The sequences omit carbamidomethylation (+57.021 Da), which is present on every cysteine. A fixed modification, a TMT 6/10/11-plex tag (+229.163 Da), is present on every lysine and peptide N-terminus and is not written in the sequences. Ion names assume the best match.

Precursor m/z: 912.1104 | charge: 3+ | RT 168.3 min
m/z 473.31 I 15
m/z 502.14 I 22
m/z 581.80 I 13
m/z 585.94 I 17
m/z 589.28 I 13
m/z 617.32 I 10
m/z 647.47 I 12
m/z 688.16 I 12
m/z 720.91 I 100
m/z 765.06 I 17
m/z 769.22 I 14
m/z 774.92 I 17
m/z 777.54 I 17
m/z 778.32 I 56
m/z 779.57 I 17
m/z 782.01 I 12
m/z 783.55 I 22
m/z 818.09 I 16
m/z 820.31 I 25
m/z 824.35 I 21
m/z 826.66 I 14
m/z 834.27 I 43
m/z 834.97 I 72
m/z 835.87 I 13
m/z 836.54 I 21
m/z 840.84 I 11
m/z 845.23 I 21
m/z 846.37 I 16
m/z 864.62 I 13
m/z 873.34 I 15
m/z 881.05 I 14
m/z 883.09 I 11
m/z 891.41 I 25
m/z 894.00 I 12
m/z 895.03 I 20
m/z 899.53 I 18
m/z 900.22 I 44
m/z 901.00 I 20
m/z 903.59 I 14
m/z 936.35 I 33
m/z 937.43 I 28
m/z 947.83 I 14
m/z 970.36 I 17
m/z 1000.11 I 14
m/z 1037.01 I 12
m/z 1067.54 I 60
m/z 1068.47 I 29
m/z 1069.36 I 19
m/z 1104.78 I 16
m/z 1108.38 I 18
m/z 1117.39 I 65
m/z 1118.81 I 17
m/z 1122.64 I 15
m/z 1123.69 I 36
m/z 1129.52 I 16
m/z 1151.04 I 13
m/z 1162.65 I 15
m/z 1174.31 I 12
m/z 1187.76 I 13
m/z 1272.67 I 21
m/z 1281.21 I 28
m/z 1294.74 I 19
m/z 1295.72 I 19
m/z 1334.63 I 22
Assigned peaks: 502.14 y4, 617.32 y5, 688.16 y6, 936.35 y8, 1067.54 y9, 720.91 b10^2, 778.32 b11^2, 900.22 b13^2, 581.80 b8^2 or y10-18^2, 834.27 b5 or b12^2, 1117.39 y19^2 or b17^2, 1068.47 y9 13C
Proposed sequence: DREGFAAWYDNIMTFADIVDR (99%)
Modified residues: only the fixed ones | Calculated monoisotopic mass: 2733.3060 Da | Precursor error: +1.2 ppm | Share of listed intensity explained: 34% | Bond coverage: 7 of 20 | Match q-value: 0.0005 | From protein: proline--tRNA ligase (PAPYR_8004, A0ABQ8UBN1) | Position in protein: 93-113 | Neutral mass: 2733.309 Da | Residues the ladder does not order: D1-D10, T14-F15, I18-R21

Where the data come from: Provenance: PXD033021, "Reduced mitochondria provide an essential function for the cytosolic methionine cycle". Source species: Paratrimastix pyriformis. Recorded for this sample: material: cells; tmt channels: differential centrifugation subcellular fractions (LOPIT). Digestion enzyme: trypsin. MS/MS on Orbitrap Fusion, fragmentation by CID. Fragments were measured at unit resolution, so match them within 0.5 m/z.